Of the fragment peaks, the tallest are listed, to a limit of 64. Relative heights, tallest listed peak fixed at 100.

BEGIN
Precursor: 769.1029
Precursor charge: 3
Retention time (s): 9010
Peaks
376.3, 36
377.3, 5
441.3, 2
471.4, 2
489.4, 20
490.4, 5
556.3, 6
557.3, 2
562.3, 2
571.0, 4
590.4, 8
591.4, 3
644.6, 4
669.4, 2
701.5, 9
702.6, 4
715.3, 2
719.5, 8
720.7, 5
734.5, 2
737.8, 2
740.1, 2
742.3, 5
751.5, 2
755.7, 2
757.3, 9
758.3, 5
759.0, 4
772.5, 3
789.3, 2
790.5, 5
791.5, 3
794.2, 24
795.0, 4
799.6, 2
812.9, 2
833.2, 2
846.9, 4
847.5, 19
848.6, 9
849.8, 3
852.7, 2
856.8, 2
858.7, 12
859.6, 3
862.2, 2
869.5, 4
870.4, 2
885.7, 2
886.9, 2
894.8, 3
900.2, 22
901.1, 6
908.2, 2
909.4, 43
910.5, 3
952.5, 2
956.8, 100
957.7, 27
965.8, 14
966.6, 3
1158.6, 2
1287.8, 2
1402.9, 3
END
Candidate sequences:
1) [TMT6plex]-IFEDIPTLEDLAETLK[TMT6plex] (almost certain, 99%)
Molecular formula: C100[13C]8H175N19[15N]2O33 | Calculated mass: 2304.2870 Da | Bonds covered: 10 of 15 | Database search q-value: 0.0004 | From protein: Gamma-interferon-inducible protein 16 (IFI16, Q16666) | Location: 68-83 | Order not fixed by the main ion series: I1-F2, E3-D4, P6-E9
Ions assigned: y1 at 376.3 | y1+i at 377.3 | y2-H2O at 471.4 | y2 at 489.4 | b2 at 490.4 | b8-H2O^2 at 571.0 | y3 at 590.4 | y4-H2O at 701.5 | y4-H2O+i at 702.6 | y4 at 719.5 | b4 at 734.5 | y5-H2O at 772.5 | y5 at 790.5 | y5+i at 791.5 | b12^2 at 794.2 | b5 at 847.5 | b5+i at 848.6 | b13^2 at 858.7 | b14-H2O^2 or y14-NH3^2 at 900.2 | b14^2 at 909.4 | b15-H2O^2 at 956.8 | b15^2 at 965.8 | b9 at 1287.8 | b10 at 1402.9

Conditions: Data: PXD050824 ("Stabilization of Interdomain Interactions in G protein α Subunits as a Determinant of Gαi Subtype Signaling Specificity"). Derived from Homo sapiens. Proteins were cut into peptides with trypsin. Instrument: Orbitrap Fusion; fragmentation: CID. Fragments were measured at unit resolution, so match them within 0.5 m/z.